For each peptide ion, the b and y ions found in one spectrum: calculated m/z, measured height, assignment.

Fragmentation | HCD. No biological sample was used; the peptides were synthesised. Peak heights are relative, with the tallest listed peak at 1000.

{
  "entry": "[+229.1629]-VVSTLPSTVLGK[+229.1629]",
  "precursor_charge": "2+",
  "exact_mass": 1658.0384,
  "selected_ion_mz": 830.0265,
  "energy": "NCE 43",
  "ms2": {"329.239": [1000, "b1"],"376.276": [260, "y1"],"428.307": [540, "b2"],"433.297": [580, "y2"],"515.339": [510, "b3"],"546.381": [380, "y3"],"616.387": [610, "b4"],"645.450": [120, "y4"],"729.471": [340, "b5"],"746.497": [90, "y5"],"833.529": [50, "y6"],"913.556": [40, "b7"],"930.582": [470, "y7"],"1014.603": [30, "b8"],"1043.666": [50, "y8"],"1113.672": [30, "b9"],"1144.714": [20, "y9"],"1231.746": [40, "y10"],"1330.814": [40, "y11"]}
}

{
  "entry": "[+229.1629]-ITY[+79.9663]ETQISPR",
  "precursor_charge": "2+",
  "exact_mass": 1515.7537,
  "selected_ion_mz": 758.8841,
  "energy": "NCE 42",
  "ms2": {"175.119": [890, "y1"],"272.172": [640, "y2"],"343.254": [1000, "b1"],"359.204": [410, "y3"],"444.302": [180, "b2"],"472.288": [170, "y4"],"600.346": [110, "y5"],"687.332": [160, "b3"],"701.394": [280, "y6"],"816.374": [260, "b4"],"917.422": [140, "b5"],"1045.480": [120, "b6"],"1174.514": [80, "y9"],"1342.649": [150, "b9"]}
}

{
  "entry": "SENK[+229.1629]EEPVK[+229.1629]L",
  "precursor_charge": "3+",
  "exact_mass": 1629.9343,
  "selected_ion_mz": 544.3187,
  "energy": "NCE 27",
  "ms2": {"132.102": [20, "y1"],"217.082": [140, "b2"],"331.125": [30, "b3"],"343.244": [480, "y4^2"],"344.695": [100, "b4^2"],"409.216": [130, "b5^2"],"473.738": [230, "b6^2"],"489.360": [220, "y2"],"571.798": [40, "b8^2"],"588.428": [60, "y3"],"685.481": [1000, "y4"],"688.383": [60, "b4"],"707.937": [60, "y8^2"],"814.524": [70, "y5"],"817.425": [60, "b5"],"943.566": [20, "y6"],"946.468": [210, "b6"]}
}

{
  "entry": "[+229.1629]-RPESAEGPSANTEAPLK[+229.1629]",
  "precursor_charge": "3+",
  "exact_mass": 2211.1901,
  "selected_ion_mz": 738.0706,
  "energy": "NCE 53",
  "ms2": {"193.639": [20, "b1^2"],"242.166": [10, "b2^2"],"293.710": [30, "y3^2"],"306.687": [140, "b3^2"],"350.203": [110, "b4^2"],"376.276": [1000, "y1"],"385.722": [90, "b5^2"],"386.271": [350, "b1"],"450.243": [250, "b6^2"],"478.754": [300, "b7^2"],"483.324": [20, "b2"],"489.360": [420, "y2"],"527.280": [170, "b8^2"],"570.796": [110, "b9^2"],"586.413": [400, "y3"],"606.315": [20, "b10^2"],"612.367": [80, "b3"],"657.450": [90, "y4"],"663.336": [30, "b11^2"],"699.399": [50, "b4"],"770.436": [40, "b5"],"786.492": [10, "y5"],"899.478": [140, "b6"],"956.500": [150, "b7"],"1140.585": [20, "b9"]}
}

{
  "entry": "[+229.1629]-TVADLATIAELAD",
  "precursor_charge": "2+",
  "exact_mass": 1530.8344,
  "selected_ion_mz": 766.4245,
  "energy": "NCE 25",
  "ms2": {"134.045": [45, "y1"],"205.082": [136, "y2"],"318.166": [273, "y3"],"447.209": [91, "y4"],"518.246": [91, "y5"],"616.350": [136, "b4"],"729.434": [227, "b5"],"800.472": [728, "b6"],"901.519": [1000, "b7"],"1014.603": [546, "b8"],"1085.640": [318, "b9"],"1214.683": [500, "b10"]}
}

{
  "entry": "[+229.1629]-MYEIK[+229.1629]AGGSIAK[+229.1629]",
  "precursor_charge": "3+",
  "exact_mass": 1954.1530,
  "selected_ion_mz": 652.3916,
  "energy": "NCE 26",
  "ms2": {"361.211": [420, "b1"],"376.276": [260, "y1"],"447.313": [530, "y2"],"560.397": [200, "y3"],"562.333": [600, "b5^2"],"595.387": [440, "y8^2"],"597.852": [660, "b6^2"],"626.362": [370, "b7^2"],"654.873": [200, "b8^2"],"698.389": [290, "b9^2"],"704.450": [240, "y5"],"716.450": [360, "y10^2"],"754.931": [620, "b10^2"],"761.472": [320, "y6"],"766.401": [180, "b4"],"790.450": [240, "b11^2"],"797.982": [1000, "y11^2"],"832.509": [350, "y7"]}
}

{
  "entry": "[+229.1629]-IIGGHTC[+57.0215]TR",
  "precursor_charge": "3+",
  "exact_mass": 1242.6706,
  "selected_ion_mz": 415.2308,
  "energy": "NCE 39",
  "ms2": {"175.119": [480, "y1"],"276.167": [160, "y2"],"337.656": [40, "y5^2"],"343.254": [840, "b1"],"354.224": [70, "b5^2"],"404.748": [30, "b6^2"],"436.197": [400, "y3"],"456.338": [230, "b2"],"513.360": [570, "b3"],"537.245": [740, "y4"],"570.381": [1000, "b4"],"674.304": [50, "y5"],"707.440": [50, "b5"],"731.325": [60, "y6"],"788.347": [140, "y7"],"901.431": [60, "y8"]}
}

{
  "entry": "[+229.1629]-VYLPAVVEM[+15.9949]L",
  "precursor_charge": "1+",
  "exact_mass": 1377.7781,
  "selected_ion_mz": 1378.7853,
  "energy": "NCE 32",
  "ms2": {"279.137": [30, "y2"],"329.239": [280, "b1"],"408.180": [20, "y3"],"492.302": [730, "b2"],"507.248": [20, "y4"],"605.386": [1000, "b3"],"702.439": [60, "b4"],"773.476": [350, "b5"],"774.407": [90, "y7"],"872.544": [370, "b6"],"887.491": [20, "y8"],"971.613": [220, "b7"],"1100.655": [150, "b8"],"1247.691": [30, "b9"]}
}

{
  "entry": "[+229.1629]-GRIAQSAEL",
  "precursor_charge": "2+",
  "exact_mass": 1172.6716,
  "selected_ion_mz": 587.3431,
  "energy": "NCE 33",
  "ms2": {"132.102": [50, "y1"],"261.145": [20, "y2"],"314.211": [40, "b4^2"],"332.182": [20, "y3"],"378.240": [80, "b5^2"],"419.214": [10, "y4"],"421.756": [100, "b6^2"],"457.274": [220, "b7^2"],"521.796": [1000, "b8^2"],"556.377": [10, "b3"],"627.414": [30, "b4"],"755.473": [40, "b5"],"842.505": [30, "b6"],"913.542": [60, "b7"]}
}

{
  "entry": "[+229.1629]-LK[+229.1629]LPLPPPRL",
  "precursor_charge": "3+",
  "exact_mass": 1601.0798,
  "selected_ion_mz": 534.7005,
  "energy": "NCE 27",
  "ms2": {"132.102": [10, "y1"],"290.184": [70, "y5^2"],"343.254": [30, "b1"],"350.760": [90, "b2^2"],"385.256": [10, "y3"],"395.253": [20, "y7^2"],"407.302": [680, "b3^2"],"455.828": [30, "b4^2"],"482.309": [30, "y4"],"512.370": [1000, "b5^2"],"560.897": [50, "b6^2"],"579.361": [390, "y5"],"630.424": [40, "y9^2"],"692.445": [20, "y6"],"789.498": [190, "y7"],"813.596": [20, "b3"],"902.582": [20, "y8"],"1023.733": [10, "b5"]}
}

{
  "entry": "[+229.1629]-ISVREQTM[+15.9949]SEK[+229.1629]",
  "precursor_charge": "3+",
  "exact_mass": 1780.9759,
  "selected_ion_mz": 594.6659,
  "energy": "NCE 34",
  "ms2": {"343.232": [188, "b4^2"],"343.254": [250, "b1"],"370.197": [62, "y4^2"],"376.276": [625, "y1"],"407.753": [250, "b5^2"],"430.286": [312, "b2"],"471.782": [188, "b6^2"],"505.318": [500, "y2"],"522.306": [188, "b7^2"],"529.355": [250, "b3"],"592.350": [1000, "y3"],"703.861": [188, "b10^2"],"720.372": [375, "y10^2"],"739.386": [125, "y4"],"840.433": [62, "y5"]}
}

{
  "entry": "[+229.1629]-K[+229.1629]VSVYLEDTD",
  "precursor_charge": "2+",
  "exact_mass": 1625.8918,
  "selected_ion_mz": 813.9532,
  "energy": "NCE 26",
  "ms2": {"235.092": [60, "y2"],"350.119": [20, "y3"],"479.162": [20, "y4"],"518.334": [270, "b5^2"],"574.876": [320, "b6^2"],"587.428": [40, "b1"],"592.246": [20, "y5"],"639.397": [450, "b7^2"],"686.497": [30, "b2"],"696.911": [1000, "b8^2"],"747.434": [340, "b9^2"],"755.309": [20, "y6"],"773.529": [30, "b3"],"872.597": [70, "b4"],"1035.660": [70, "b5"],"1148.744": [50, "b6"],"1277.787": [40, "b7"],"1392.814": [20, "b8"]}
}

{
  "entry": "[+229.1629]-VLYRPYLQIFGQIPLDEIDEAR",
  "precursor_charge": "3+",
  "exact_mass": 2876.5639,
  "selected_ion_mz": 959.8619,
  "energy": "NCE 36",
  "ms2": {"175.119": [170, "y1"],"246.156": [130, "y2"],"329.239": [60, "b1"],"375.199": [170, "y3"],"429.774": [90, "b5^2"],"442.323": [100, "b2"],"490.226": [40, "y4"],"511.305": [170, "b6^2"],"529.262": [80, "y9^2"],"567.847": [190, "b7^2"],"603.310": [80, "y5"],"631.877": [800, "b8^2"],"688.419": [330, "b9^2"],"732.352": [190, "y6"],"761.487": [90, "b4"],"761.953": [110, "b10^2"],"790.464": [140, "b11^2"],"847.379": [120, "y7"],"854.493": [230, "b12^2"],"959.561": [980, "b14^2"],"1021.603": [100, "b6"],"1057.516": [1000, "y9"],"1134.687": [170, "b7"],"1170.600": [150, "y10"],"1262.746": [190, "b8"],"1355.680": [180, "y12"],"1375.830": [50, "b9"],"1502.749": [130, "y13"]}
}

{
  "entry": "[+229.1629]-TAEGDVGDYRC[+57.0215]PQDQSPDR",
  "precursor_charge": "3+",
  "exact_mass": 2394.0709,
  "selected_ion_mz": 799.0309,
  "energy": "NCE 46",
  "ms2": {"175.119": [1000, "y1"],"331.218": [320, "b1"],"387.199": [190, "y3"],"402.255": [250, "b2"],"474.231": [70, "y4"],"531.298": [180, "b3"],"588.319": [110, "b4"],"602.289": [530, "y5"],"647.317": [60, "b10^2"],"703.346": [870, "b5"],"711.315": [210, "y11^2"],"717.316": [80, "y6"],"802.414": [100, "b6"],"845.375": [60, "y7"],"859.436": [60, "b7"],"897.402": [70, "b14^2"],"942.428": [290, "y8"],"974.463": [230, "b8"],"1102.458": [90, "y9"]}
}